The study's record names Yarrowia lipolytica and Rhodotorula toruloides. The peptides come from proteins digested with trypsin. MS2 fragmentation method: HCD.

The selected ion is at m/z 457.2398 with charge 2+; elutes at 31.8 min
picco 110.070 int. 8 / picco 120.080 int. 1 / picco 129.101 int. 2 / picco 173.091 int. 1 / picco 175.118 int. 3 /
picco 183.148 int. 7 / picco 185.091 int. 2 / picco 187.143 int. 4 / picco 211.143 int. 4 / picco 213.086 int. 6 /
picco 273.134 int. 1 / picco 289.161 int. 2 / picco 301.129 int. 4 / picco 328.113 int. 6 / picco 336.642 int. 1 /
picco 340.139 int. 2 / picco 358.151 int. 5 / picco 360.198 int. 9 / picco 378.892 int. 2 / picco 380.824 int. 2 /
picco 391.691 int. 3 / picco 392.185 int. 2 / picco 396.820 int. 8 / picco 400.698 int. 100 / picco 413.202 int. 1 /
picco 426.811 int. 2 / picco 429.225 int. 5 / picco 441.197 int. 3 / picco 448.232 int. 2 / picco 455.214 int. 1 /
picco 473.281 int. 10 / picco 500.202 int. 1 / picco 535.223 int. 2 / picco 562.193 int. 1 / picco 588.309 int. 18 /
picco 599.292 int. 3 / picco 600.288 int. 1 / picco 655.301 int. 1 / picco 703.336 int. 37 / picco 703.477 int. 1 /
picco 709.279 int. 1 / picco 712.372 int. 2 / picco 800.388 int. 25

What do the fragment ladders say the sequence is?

Converting the precursor at m/z 457.2398 (2+) to neutral mass gives 912.465 Da.

y ions: C-terminus first, starting mass water plus a proton (19.018):
y1 175.118: +156.100 = R
y2 289.161: +114.043 = N
y3 360.198: +71.037 = A
y4 473.281: +113.083 = L/I
y5 588.309: +115.028 = D
y6 703.336: +115.027 = D
y7 800.388: +97.052 = P
Beyond the last y ion, up to the whole peptide (MH+): 113.08 = L/I

The b series goes from the N-terminus, and its starting value is a proton (1.007):
b2 211.143: +210.136 = possibly L/I + P
b4 441.197: +230.054 = maybe D + D

The peptide matched here is LPDDIANR; its mass is calculated as 912.466 Da. The mass differences alone cannot distinguish L from I.

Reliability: high, 99%
Assignments:
| m/z | ion |
|---|---|
| 400.698 | y7²⁺ |
| 703.336 | y6 |
| 800.388 | y7 |
| 588.309 | y5 |
| 473.281 | y4 |
| 360.198 | y3 |
| 183.148 | a2 |
| 213.086 | internal PD |
| 328.113 | internal PDD |
| 211.143 | b2 |
| 391.691 | y7-H2O²⁺ |
| 441.197 | b4 |
| 175.118 | y1 |
| 185.091 | internal PD-CO |
| 289.161 | y2 |
| 392.185 | y7-NH3²⁺ |
| 448.232 | precursor-H2O²⁺ |
| 413.202 | a4 |